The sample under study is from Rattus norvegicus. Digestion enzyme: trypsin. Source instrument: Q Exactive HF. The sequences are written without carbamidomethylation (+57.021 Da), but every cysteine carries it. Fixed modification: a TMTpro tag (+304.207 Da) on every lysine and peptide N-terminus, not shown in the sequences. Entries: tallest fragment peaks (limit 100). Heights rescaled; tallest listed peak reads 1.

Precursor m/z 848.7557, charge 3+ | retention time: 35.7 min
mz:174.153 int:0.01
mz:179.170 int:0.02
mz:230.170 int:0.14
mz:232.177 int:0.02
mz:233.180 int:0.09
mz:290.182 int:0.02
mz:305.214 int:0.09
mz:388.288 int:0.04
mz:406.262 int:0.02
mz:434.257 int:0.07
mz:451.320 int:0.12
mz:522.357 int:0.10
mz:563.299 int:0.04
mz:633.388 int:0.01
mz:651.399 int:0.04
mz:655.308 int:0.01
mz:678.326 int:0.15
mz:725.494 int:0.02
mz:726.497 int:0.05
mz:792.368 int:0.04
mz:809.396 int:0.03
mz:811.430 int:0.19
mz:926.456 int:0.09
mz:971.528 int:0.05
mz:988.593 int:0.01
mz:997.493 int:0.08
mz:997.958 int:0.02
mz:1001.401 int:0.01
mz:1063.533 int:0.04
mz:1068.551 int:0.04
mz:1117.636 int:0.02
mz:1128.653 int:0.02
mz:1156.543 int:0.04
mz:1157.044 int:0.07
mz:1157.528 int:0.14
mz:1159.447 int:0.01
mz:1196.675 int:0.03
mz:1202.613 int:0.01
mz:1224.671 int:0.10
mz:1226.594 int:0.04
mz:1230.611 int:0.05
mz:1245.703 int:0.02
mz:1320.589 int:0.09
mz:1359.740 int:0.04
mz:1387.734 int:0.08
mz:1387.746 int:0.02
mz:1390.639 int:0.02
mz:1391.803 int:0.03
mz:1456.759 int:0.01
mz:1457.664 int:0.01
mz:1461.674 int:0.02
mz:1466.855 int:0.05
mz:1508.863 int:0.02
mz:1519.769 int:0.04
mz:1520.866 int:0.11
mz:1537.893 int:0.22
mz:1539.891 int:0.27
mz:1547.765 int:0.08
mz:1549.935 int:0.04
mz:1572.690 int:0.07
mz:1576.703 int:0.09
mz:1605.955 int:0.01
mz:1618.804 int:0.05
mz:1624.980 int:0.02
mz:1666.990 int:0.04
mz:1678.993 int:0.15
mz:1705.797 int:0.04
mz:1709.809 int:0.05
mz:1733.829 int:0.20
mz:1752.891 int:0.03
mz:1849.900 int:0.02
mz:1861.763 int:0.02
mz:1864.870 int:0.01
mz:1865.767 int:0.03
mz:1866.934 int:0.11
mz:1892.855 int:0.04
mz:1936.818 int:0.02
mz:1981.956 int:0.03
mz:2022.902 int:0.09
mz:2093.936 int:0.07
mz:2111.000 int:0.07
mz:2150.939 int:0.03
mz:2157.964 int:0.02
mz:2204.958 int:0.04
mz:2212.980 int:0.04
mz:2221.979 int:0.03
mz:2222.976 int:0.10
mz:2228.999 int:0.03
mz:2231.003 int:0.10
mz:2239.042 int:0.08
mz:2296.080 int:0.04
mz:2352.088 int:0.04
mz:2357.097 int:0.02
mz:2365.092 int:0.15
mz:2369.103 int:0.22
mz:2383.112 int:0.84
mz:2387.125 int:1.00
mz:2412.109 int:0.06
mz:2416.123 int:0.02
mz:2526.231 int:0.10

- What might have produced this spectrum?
    EEDNKYCADCEAK: 99%

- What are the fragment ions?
  m/z 305.214: intact tag
m/z 406.262: a1
m/z 434.257: b1
m/z 451.320: y1
m/z 522.357: y2
m/z 563.299: b2
m/z 633.388: y3-H2O
m/z 651.399: y3
m/z 678.326: b3
m/z 792.368: b4
m/z 811.430: y4
m/z 926.456: y5
m/z 997.493: y6
m/z 1157.528: y7
m/z 1196.675: a5
m/z 1224.671: b5
m/z 1320.589: y8
m/z 1359.740: a6
m/z 1387.734: b6
m/z 1519.769: a7
m/z 1547.765: b7
m/z 1618.804: b8
m/z 1733.829: b9
m/z 1752.891: y9
m/z 1849.900: y10-NH3
m/z 1866.934: y10
m/z 1981.956: y11
m/z 2022.902: b11
m/z 2093.936: b12
m/z 2111.000: y12

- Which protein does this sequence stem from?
  Small ArfGAP 1 (Smap1, A0ABK0L9X6), residues 129 to 141.

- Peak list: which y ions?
  y1, y2, y3, y4, y5, y6, y7, y8, y9, y10, y11 and y12.

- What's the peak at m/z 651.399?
  That peak, m/z 651.399, is y3: the last 3 residues (EAK), charge 1+.

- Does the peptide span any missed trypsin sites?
  The chain stayed uncut after K5, which makes 1.